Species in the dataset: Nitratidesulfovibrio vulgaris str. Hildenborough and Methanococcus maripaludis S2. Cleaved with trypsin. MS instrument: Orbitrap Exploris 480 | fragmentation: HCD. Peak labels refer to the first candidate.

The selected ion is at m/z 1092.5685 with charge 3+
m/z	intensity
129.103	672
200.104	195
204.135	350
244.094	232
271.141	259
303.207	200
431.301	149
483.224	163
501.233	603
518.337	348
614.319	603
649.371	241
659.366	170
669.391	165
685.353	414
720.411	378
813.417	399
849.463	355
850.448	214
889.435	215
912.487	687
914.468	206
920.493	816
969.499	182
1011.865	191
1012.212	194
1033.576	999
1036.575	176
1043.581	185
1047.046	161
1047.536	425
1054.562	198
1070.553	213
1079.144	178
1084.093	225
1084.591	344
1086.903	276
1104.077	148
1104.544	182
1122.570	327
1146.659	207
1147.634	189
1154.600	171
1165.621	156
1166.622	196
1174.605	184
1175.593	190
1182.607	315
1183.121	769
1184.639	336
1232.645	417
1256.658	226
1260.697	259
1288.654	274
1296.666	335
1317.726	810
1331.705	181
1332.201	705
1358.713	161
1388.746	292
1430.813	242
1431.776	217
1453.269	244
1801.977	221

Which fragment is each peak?
129.103 = y1-H2O | 200.104 = int AQ | 204.135 = y2 | 244.094 = b2 | 303.207 = y3 | 431.301 = y4 | 483.224 = b4-H2O | 501.233 = b4 | 518.337 = y5 | 614.319 = b5 | 649.371 = y6 | 659.366 = y13^2+ | 685.353 = b6 | 720.411 = y7 | 813.417 = b7 | 849.463 = y8 | 912.487 = b8 | 920.493 = y9 | 969.499 = b9 | 1033.576 = y10 | 1047.046 = y21^2+ | 1070.553 = b10 | 1086.903 = precursor-NH3^3+ | 1146.659 = y11 | 1165.621 = b11-H2O | 1166.622 = b11-NH3 | 1182.607 = y24^2+ | 1260.697 = y12 | 1317.726 = y13 | 1331.705 = y27^2+ | 1430.813 = y14

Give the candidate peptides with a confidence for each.
1. DQKEIAQVGTISANSDSTIGNIIAEAMSKVGK (confident)

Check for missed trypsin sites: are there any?
Count: 2. Location: after K3 and K29.

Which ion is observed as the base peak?
The peak at m/z 1033.576 is y10: the last 10 residues (IAEAMSKVGK), charge 1+.

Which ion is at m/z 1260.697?
The m/z 1260.697 peak is y12, meaning the last 12 residues (NIIAEAMSKVGK), charge 1+.

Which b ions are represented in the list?
b2, b4, b5, b6, b7, b8, b9 and b10.